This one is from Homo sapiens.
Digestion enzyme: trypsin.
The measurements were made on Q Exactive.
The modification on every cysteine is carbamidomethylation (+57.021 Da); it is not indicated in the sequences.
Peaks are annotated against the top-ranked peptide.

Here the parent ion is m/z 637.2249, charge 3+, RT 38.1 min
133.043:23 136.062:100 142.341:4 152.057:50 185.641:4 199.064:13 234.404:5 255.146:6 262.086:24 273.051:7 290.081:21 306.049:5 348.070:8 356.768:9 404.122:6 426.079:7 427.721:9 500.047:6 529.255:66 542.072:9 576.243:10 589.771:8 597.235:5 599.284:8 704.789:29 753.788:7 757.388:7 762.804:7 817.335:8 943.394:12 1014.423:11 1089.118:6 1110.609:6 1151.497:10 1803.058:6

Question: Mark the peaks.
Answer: 133.043 = a1 | 255.146 = y2-NH3 | 262.086 = a2 | 290.081 = b2 | 404.122 = b3 | 529.255 = y4 | 576.243 = y10-H3PO4 2+ | 704.789 = y12-H3PO4 2+ | 753.788 = y12 2+ | 817.335 = y6 | 943.394 = y8-H3PO4 | 1014.423 = y9-H3PO4 | 1151.497 = y10-H3PO4

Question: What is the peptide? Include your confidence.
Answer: CENPCHAGS(ph)CQPCPR
Confidence: very high
Other contenders: none close

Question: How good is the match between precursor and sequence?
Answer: theoretical_mz=637.2248; error=+0.2 ppm.

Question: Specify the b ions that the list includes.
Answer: b2 and b3.

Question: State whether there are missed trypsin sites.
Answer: The peptide contains none.

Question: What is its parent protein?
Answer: NF-X1-type zinc finger protein NFXL1 (NFXL1, Q6ZNB6), residues 323 to 337.